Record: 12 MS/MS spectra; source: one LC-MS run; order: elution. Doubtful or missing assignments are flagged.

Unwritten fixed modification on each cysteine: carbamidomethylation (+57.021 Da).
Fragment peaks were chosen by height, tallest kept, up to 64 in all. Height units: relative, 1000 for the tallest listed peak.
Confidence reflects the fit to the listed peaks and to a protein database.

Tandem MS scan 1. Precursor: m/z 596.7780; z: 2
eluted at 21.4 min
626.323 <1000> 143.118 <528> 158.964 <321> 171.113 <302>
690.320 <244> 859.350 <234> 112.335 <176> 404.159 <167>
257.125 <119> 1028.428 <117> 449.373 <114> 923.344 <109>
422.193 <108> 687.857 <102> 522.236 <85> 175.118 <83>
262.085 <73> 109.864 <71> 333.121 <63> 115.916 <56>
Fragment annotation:
* 175.118 = y1 +R
* 522.236 = y4 +EAM(+15.99)
* 690.320 = y6 +PA
* 257.125 = b3 +AAN
* 404.159 = b4 +M(+15.99)
* 626.323 = y6-CH4SO
Match: AANM(+15.99)VPAEAM(+15.99)R (99%)
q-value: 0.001
Residues whose order the peaks leave open: A1-N3, P6-A7, E8-M10

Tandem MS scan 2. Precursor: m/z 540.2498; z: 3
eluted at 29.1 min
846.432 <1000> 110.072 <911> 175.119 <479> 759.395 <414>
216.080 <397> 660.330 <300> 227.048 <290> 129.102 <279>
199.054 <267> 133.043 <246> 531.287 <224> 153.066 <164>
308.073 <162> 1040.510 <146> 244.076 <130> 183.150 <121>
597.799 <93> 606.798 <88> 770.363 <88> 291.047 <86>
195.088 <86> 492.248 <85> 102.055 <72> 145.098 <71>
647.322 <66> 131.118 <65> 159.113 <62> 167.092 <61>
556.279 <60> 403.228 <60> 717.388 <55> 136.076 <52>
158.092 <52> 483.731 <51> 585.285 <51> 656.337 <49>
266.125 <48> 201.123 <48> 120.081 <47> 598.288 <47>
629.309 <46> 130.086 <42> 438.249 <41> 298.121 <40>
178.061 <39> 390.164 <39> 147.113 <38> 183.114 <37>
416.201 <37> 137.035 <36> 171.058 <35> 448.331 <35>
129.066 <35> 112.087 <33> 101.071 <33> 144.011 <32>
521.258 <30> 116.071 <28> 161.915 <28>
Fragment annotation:
* 175.119 = y1 +R
* 403.228 = y3 +LD
* 531.287 = y4 +Q
* 660.330 = y5 +E
* 759.395 = y6 +V
* 846.432 = y7 +S
* 492.248 = y8 2+ +H
* 1040.510 = y9 +G
* 556.279 = y10 2+ +A
* 606.798 = y11 2+ +T
* 656.337 = y12 2+ +V
* 308.073 = b2 +CM(+15.99)
* 158.092 = y1-NH3
* 483.731 = y8-NH3 2+
* 597.799 = y11-H2O 2+
* 598.288 = y11-NH3 2+
* 647.322 = y12-H2O 2+
* 244.076 = b2-CH4SO
* 133.043 = a1
* 129.066 = int. AG
* 167.092 = int. GH-CO
* 183.114 = int. VT-H2O
* 195.088 = int. GH
* 201.123 = int. VT
* 266.125 = int. AGH
* 101.071 = immonium Q
* 102.055 = immonium E
* 110.072 = immonium H
* 112.087 = immonium R-NH3
Match: CM(+15.99)VTAGHSVEQLDR (99%)
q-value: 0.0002
Residues whose order the peaks leave open: C1-M2, L12-D13

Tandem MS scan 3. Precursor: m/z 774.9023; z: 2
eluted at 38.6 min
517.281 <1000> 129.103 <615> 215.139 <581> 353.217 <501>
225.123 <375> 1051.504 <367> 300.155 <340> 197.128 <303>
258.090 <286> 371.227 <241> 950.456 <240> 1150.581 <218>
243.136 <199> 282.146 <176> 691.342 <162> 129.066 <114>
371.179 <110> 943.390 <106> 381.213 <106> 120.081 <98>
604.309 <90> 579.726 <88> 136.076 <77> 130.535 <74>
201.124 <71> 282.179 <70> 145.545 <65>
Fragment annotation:
* 517.281 = y4
* 604.309 = y5 +S
* 691.342 = y6 +S
* 950.456 = y9 +TGT
* 1051.504 = y10 +T
* 1150.581 = y11 +V
* 243.136 = b2 +EI
* 300.155 = b3 +G
* 129.103 = y1-H2O
* 225.123 = b2-H2O
* 282.146 = b3-H2O
* 381.213 = b4-H2O
* 215.139 = a2
* 201.124 = int. VT
* 258.090 = int. PC
Match: EIGVVTTGTSSPCLK (99%)
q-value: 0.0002
Residues whose order the peaks leave open: E1-I2, T7-T9, P12-K15

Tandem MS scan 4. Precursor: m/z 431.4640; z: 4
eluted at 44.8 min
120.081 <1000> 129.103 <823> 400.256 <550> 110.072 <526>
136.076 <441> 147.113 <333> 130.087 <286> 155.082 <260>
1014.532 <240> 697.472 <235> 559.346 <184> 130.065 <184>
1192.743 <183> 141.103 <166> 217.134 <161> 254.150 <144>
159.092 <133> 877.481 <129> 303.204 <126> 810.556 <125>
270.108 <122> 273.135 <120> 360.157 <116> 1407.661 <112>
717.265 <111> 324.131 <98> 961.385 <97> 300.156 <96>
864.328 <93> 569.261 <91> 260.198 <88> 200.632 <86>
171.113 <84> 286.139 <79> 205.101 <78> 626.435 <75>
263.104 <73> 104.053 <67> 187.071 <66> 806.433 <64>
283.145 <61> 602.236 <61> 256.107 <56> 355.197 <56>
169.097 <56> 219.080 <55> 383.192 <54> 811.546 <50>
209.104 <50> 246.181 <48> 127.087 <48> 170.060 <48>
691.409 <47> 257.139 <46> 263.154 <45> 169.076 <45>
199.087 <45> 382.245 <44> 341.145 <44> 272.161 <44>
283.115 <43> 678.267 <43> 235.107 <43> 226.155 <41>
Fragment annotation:
* 147.113 = y1 +K
* 246.181 = y2 +V
* 303.204 = y3 +G
* 400.256 = y4 +P
* 200.632 = y4 2+
* 691.409 = y6 +YK
* 806.433 = y7 +D
* 877.481 = y8 +A
* 1014.532 = y9 +H
* 1407.661 = y12 +DMF
* 169.097 = b2 +AP
* 129.103 = y1-H2O
* 130.087 = y1-NH3
* 382.245 = y4-H2O
* 141.103 = a2
* 127.087 = int. PG-CO
* 155.082 = int. PG
* 187.071 = int. AD
* 209.104 = int. HA
* 226.155 = int. KP
* 235.107 = int. FD-CO
* 254.150 = int. PGV
* 263.104 = int. FD
* 324.131 = int. HAD
* 360.157 = int. PFD
* 104.053 = immonium M
* 110.072 = immonium H
* 120.081 = immonium F
* 136.076 = immonium Y
Match: APFDMFHADYKPGVK (99%)
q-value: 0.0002
Residues whose order the peaks leave open: A1-P2, D4-F6, Y10-K11
Probable co-eluting peptide: TPGDIIAIRPLK (3+, m/z 431.94): y2 260.198, y5 626.435, y6 697.472, y7 810.556, y11 1192.743

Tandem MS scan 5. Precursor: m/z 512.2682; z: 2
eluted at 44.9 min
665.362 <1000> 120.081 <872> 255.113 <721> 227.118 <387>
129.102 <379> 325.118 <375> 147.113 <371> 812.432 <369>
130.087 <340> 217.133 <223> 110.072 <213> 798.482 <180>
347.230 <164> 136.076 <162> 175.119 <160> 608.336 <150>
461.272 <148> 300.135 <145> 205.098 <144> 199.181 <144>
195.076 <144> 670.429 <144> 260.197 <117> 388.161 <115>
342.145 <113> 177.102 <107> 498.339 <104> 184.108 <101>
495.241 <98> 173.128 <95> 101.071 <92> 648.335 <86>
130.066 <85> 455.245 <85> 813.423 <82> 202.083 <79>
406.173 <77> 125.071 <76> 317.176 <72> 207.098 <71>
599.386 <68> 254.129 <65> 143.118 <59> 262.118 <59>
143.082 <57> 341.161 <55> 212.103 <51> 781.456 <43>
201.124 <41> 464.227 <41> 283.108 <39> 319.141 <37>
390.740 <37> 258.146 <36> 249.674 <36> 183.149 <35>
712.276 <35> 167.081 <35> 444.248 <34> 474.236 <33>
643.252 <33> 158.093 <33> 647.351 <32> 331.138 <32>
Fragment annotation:
* 147.113 = y1 +K
* 260.197 = y2 +L
* 347.230 = y3 +S
* 461.272 = y4 +N
* 608.336 = y5 +F
* 665.362 = y6 +G
* 812.432 = y7 +F
* 455.245 = y8 2+ +P
* 212.103 = b2 +NP
* 129.102 = y1-H2O
* 130.087 = y1-NH3
* 444.248 = y4-NH3
* 647.351 = y6-H2O
* 648.335 = y6-NH3
* 195.076 = b2-NH3
* 341.161 = b3-H2O
* 342.145 = b3-NH3
* 184.108 = a2
* 173.128 = int. SL-CO
* 177.102 = int. FG-CO
* 201.124 = int. SL
* 202.083 = int. NS
* 205.098 = int. FG
* 262.118 = int. FN
* 319.141 = int. GFN
* 406.173 = int. GFNS
* 120.081 = immonium F
Match: NPFGFNSLK (99%)
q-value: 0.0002
Residues whose order the peaks leave open: none
Probable co-eluting peptide: LLQATPLLR (2+, m/z 512.83): y1 175.119, y4 498.339, y5 599.386, y6 670.429, y7 798.482

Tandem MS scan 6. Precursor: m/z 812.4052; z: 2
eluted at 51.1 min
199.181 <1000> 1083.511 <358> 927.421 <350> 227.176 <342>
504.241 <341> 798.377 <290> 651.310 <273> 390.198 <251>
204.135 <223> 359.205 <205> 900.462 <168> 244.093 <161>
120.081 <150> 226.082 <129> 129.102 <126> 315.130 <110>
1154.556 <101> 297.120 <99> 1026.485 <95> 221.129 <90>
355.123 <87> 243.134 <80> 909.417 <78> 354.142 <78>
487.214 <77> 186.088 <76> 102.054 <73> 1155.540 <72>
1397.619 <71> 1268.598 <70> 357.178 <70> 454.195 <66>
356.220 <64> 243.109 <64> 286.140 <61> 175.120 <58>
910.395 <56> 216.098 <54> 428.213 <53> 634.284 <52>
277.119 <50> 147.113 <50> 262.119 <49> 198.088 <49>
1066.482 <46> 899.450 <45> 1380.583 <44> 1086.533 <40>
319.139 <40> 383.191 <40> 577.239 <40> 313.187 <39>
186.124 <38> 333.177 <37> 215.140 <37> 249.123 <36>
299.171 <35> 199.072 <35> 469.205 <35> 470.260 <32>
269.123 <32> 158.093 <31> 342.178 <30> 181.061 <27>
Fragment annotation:
* 147.113 = y1 +K
* 204.135 = y2 +G
* 333.177 = y3 +E
* 390.198 = y4 +G
* 504.241 = y5 +N
* 651.310 = y6 +F
* 798.377 = y7 +F
* 927.421 = y8 +E
* 1026.485 = y9 +V
* 1083.511 = y10 +G
* 1154.556 = y11 +A
* 1268.598 = y12 +N
* 227.176 = b2 +LI
* 356.220 = b3 +E
* 470.260 = b4 +N
* 129.102 = y1-H2O
* 186.124 = y2-H2O
* 487.214 = y5-NH3
* 634.284 = y6-NH3
* 909.417 = y8-H2O
* 910.395 = y8-NH3
* 1066.482 = y10-NH3
* 199.181 = a2
* 158.093 = int. NA-CO
* 186.088 = int. NA
* 215.140 = int. IE-CO
* 216.098 = int. EN-CO
* 226.082 = int. EN-H2O
* 243.109 = int. NAG
* 243.134 = int. IE
* 244.093 = int. EN
* 249.123 = int. EF-CO
* 262.119 = int. FN
* 277.119 = int. EF
* 286.140 = int. GVE
* 297.120 = int. ENA-H2O
* 315.130 = int. ENA
* 319.139 = int. FNG
* 342.178 = int. NAGV
* 357.178 = int. IEN
* 428.213 = int. IENA
* 102.054 = immonium E
* 120.081 = immonium F
Match: LIENAGVEFFNGEGK (99%)
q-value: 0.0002
Residues whose order the peaks leave open: none

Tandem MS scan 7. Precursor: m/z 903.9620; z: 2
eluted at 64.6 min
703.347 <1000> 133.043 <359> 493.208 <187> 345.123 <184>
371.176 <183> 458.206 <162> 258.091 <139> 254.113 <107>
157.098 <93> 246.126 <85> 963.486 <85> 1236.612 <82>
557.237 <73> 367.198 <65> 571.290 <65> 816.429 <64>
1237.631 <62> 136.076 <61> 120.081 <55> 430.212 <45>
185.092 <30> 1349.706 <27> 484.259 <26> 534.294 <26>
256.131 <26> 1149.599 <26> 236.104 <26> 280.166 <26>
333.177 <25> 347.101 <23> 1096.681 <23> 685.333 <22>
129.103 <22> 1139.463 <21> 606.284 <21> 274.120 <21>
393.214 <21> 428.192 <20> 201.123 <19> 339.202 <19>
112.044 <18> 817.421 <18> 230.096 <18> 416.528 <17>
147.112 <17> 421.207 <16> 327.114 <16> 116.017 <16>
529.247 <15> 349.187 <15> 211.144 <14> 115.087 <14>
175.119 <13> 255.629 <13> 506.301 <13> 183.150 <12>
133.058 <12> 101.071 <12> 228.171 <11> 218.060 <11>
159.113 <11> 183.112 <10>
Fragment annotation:
* 147.112 = y1 +K
* 333.177 = y3 +GE
* 493.208 = y4 +C
* 606.284 = y5 +L
* 703.347 = y6 +P
* 816.429 = y7 +I
* 963.486 = y8 +F
* 1149.599 = y10 +SV
* 1349.706 = y12 +IS
* 185.092 = b2 +SP
* 345.123 = b3 +C
* 458.206 = b4 +L
* 571.290 = b5 +I
* 129.103 = y1-H2O
* 685.333 = y6-H2O
* 327.114 = b3-H2O
* 157.098 = a2
* 430.212 = a4
* 183.112 = int. IS-H2O
* 183.150 = int. IP-CO
* 201.123 = int. IS
* 211.144 = int. IP
* 218.060 = int. CG
* 230.096 = int. PC-CO
* 246.126 = int. CL-CO
* 258.091 = int. PC
* 274.120 = int. CL
* 347.101 = int. CGE
* 371.176 = int. PCL
* 421.207 = int. SSVF
* 484.259 = int. PCLI
* 557.237 = int. PLCGE
* 120.081 = immonium F
* 133.043 = immonium C(cam)
Match: SPCLISSVFIPLCGEK (99%)
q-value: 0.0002
Residues whose order the peaks leave open: S1-P2, S7-V8, G14-E15

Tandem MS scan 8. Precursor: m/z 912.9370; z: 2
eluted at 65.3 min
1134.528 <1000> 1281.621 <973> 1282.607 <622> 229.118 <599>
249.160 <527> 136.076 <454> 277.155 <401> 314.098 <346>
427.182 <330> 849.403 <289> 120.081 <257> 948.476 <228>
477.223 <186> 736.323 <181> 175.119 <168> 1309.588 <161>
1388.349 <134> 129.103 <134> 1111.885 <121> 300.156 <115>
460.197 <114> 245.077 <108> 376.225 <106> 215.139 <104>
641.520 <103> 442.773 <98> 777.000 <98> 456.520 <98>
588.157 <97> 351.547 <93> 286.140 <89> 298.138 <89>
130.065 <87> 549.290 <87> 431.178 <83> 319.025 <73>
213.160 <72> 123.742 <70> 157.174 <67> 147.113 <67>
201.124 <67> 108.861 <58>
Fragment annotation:
* 175.119 = y1 +R
* 477.223 = y4 +GNM
* 736.323 = y6 +MQ
* 849.403 = y7 +L
* 948.476 = y8 +V
* 1134.528 = y10 +GE
* 229.118 = b2 +LD
* 460.197 = y4-NH3
* 427.182 = b4-H2O
* 201.124 = a2
* 213.160 = int. VL
* 245.077 = int. DE
* 286.140 = int. GEV
* 431.178 = int. DESV
* 120.081 = immonium F
Match: LDESVFGEVLMQGNMR (99%)
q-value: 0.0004
Residues whose order the peaks leave open: L1-D2, E3-F6, G7-E8, M11-Q12, G13-M15

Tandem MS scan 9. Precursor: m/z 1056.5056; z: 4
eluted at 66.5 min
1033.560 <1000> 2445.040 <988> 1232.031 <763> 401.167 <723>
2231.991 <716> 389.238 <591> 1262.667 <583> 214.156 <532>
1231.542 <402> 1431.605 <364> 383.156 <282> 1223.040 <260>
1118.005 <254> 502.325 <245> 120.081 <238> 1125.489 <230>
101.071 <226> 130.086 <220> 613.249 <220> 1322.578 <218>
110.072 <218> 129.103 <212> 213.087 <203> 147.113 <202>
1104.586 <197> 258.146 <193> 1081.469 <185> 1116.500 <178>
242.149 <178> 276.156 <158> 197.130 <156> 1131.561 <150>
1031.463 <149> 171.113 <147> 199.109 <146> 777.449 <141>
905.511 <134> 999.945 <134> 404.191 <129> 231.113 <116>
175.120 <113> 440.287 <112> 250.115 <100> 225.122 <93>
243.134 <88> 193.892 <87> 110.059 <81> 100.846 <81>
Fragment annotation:
* 147.113 = y1 +K
* 276.156 = y2 +E
* 389.238 = y3 +L
* 502.325 = y4 +I
* 777.449 = y6 +QF
* 905.511 = y7 +Q
* 1033.560 = y9 +GA
* 1104.586 = y10 +A
* 1262.667 = y12 +GT
* 242.149 = b2 +QI
* 1231.542 = b21 2+
* 1431.605 = b25 2+
* 129.103 = y1-H2O
* 130.086 = y1-NH3
* 258.146 = y2-H2O
* 225.122 = b2-NH3
* 1081.469 = b18-NH3 2+
* 2231.991 = b19-H2O
* 1116.500 = b19-H2O 2+
* 2445.040 = b21-NH3
* 1223.040 = b21-NH3 2+
* 101.071 = a1
* 214.156 = a2
* 171.113 = int. LG
* 199.109 = int. PT
* 213.087 = int. PD
* 243.134 = int. LE
* 401.167 = int. DPTS
* 404.191 = int. QQF
* 110.072 = immonium H
* 120.081 = immonium F
Match: QILEEACKDLGMEFHFETAPDPTSDVGTAGAQQFILEK (90%)
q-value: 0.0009
Residues whose order the peaks leave open: Q1-I2, L3-D21, P22-D25, G27-T28, G30-A31, Q33-F34

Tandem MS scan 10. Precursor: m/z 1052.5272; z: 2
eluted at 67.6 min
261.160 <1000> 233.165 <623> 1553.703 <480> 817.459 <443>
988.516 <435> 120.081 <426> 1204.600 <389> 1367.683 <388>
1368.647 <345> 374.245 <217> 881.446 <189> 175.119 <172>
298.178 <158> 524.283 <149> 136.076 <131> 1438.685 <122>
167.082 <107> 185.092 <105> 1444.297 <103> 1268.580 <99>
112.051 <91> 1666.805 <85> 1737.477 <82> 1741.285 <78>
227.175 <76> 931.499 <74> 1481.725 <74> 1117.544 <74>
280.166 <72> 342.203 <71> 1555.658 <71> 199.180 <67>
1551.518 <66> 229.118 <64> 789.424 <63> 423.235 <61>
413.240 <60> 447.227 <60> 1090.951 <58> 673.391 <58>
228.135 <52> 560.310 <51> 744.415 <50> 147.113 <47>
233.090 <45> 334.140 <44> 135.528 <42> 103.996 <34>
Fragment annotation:
* 175.119 = y1 +R
* 423.235 = y3 +TF
* 524.283 = y4 +T
* 881.446 = y7 +PM(+15.99)I
* 1268.580 = y11
* 261.160 = b2 +FL
* 374.245 = b3 +L
* 673.391 = b6 +LDA
* 817.459 = y7-CH4SO
* 931.499 = y8-CH4SO
* 988.516 = y9-CH4SO
* 1204.600 = y11-CH4SO
* 1666.805 = y15-CH4SO
* 233.165 = a2
* 342.203 = int. LLD
* 413.240 = int. LLDA
* 120.081 = immonium F
* 136.076 = immonium Y
Match: FLLLDAYSEGNPM(+15.99)ITTFR (90%)
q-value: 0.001
Residues whose order the peaks leave open: F1-L2, L4-A6, S8-N11, P12-I14, T16-F17

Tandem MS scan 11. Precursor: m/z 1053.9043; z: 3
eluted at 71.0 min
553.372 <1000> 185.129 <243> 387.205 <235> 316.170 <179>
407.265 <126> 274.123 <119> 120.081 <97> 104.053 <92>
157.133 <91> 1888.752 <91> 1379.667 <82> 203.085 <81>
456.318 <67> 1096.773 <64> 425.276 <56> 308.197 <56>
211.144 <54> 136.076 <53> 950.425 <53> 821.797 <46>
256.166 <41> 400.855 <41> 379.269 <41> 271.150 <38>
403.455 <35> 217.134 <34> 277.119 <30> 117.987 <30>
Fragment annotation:
* 456.318 = y4
* 553.372 = y5 +P
* 185.129 = b2 +IA
* 316.170 = b3 +M
* 387.205 = b4 +A
* 157.133 = a2
* 203.085 = int. AM
* 211.144 = int. IP
* 274.123 = int. AMA
* 277.119 = int. FE
* 308.197 = int. IPP
* 407.265 = int. PPLV
* 104.053 = immonium M
* 120.081 = immonium F
Match: IAMAIQSAFESVENSPHNNLNIIIPPLVK (60%) or other (40%)

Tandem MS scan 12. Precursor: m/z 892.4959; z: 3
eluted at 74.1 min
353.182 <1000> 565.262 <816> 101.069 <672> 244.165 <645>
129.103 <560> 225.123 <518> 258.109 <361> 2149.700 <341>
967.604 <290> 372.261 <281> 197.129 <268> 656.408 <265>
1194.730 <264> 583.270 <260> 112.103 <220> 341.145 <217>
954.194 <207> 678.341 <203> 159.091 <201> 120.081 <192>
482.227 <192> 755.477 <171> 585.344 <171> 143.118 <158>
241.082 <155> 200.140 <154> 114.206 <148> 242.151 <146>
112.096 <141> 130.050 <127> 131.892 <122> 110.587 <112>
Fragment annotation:
* 244.165 = y2 +PK
* 372.261 = y3 +K
* 656.408 = y6 +GNI
* 755.477 = y7 +V
* 225.123 = b2 +(-17.03)-QL
* 353.182 = b3 +Q
* 482.227 = b4 +E
* 583.270 = b5 +T
* 129.103 = y1-H2O
* 565.262 = b5-H2O
* 678.341 = b6-H2O
* 197.129 = a2
* 242.151 = int. LQ
* 258.109 = int. QE
* 101.069 = immonium Q
Match: (-17.03)-QLQETLAEGITGEQLNVLVGNIKPK (90%)
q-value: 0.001
Residues whose order the peaks leave open: Q1-L2, L6-L18, G20-I22, P24-K25

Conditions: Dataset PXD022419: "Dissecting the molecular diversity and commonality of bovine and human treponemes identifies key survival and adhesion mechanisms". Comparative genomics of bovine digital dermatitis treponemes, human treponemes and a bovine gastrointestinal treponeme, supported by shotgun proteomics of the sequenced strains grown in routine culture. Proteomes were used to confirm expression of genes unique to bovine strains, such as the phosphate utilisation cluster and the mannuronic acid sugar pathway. Sample conditions: organism: Treponema pedis; material: cell pellet. The peptides come from proteins digested with trypsin. Data were collected on Q Exactive.